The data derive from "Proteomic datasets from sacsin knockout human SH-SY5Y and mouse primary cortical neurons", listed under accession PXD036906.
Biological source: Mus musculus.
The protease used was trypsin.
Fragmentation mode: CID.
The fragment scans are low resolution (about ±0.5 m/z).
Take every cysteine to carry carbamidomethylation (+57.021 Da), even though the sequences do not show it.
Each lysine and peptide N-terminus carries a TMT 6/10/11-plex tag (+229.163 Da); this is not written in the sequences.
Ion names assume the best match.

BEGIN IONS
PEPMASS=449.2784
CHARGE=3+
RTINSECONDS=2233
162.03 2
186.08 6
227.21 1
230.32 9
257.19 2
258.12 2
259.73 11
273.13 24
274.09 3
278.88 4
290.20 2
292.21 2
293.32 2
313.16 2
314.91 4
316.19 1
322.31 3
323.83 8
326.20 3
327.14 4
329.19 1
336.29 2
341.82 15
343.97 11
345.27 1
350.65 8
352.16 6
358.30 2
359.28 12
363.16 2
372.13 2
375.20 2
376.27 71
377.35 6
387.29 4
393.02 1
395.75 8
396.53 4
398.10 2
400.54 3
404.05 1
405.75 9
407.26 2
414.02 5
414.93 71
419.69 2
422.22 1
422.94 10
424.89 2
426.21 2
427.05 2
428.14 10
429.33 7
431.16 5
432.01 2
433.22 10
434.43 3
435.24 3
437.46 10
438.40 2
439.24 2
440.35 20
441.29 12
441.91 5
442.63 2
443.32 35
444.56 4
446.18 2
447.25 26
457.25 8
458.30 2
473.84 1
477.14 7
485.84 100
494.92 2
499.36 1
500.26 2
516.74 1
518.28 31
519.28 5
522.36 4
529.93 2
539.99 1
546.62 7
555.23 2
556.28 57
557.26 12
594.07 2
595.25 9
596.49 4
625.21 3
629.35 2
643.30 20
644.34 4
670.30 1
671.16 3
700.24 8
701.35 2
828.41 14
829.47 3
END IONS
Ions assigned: {"y1": 376.27, "y2": 447.25, "y3": 518.28, "y3 2+": 259.73, "y5 2+": 352.16, "y6 2+": 395.75, "b2": 457.25, "b3": 556.28, "b4": 643.30, "b5": 700.24, "b5 2+": 350.65, "b6": 828.41, "b6 2+": 414.93, "b8 2+": 485.84, "y1-NH3": 359.28, "b5-H2O 2+": 341.82, "b6-H2O 2+": 405.75, "precursor-H2O 3+": 443.32, "y1 isotope": 377.35, "b2 isotope": 458.30, "y3 isotope": 519.28, "b3 isotope": 557.26, "b4 isotope": 644.34, "b5 isotope": 701.35, "b6 isotope": 829.47}
Possible identities:
1) QVVSGQAAK	0.99
Molecular formula: C53[13C]8H106N14[15N]2O17
Monoisotopic mass: 1344.8131 Da
Precursor mass error: +0.2 ppm
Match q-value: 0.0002
Precursor neutral mass: 1344.813 Da